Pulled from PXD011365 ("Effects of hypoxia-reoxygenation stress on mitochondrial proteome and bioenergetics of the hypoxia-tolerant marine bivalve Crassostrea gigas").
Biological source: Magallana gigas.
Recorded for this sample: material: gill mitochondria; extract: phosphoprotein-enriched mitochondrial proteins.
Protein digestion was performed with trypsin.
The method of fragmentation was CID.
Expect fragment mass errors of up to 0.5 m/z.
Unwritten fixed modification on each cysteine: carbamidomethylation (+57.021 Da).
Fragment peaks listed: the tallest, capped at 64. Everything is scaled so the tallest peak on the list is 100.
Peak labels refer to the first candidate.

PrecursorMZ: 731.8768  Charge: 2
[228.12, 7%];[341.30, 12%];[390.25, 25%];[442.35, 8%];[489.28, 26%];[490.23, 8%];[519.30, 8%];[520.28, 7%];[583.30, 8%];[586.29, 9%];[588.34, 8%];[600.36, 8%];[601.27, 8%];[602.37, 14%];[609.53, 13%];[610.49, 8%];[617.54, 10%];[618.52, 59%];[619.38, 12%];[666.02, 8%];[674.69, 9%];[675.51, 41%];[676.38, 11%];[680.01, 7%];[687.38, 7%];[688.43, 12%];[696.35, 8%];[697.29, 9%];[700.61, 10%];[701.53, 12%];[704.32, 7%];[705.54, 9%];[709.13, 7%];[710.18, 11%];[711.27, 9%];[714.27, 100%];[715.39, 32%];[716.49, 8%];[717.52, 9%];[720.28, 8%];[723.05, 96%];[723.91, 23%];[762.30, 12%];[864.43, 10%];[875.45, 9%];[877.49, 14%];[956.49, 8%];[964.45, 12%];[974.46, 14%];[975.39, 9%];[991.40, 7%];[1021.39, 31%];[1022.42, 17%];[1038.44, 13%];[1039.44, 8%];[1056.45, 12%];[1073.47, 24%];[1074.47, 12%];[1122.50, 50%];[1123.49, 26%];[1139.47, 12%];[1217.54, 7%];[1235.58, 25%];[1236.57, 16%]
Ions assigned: 341.30: b3; 390.25: y4; 442.35: b4; 489.28: y5; 490.23: y5 13C; 586.29: b6; 588.34: y6; 618.52: y13 2+; 666.02: y14-H2O 2+; 675.51: y7; 676.38: y7 13C; 723.05: p-H2O 2+; 762.30: y8; 875.45: b9; 877.49: y9; 956.49: b10-H2O; 964.45: y10; 974.46: b10; 975.39: b10 13C; 1021.39: y11; 1022.42: y11 13C; 1056.45: b11-NH3; 1073.47: b11; 1074.47: b11 13C; 1122.50: y12; 1123.49: y12 13C; 1235.58: y13; 1236.57: y13 13C
Leading candidate: NIITGSN(deam)SSVVGSAR 99%
Measured neutral mass: 1461.739 Da; Order not fixed by the main ion series: N1-I2, G12-R15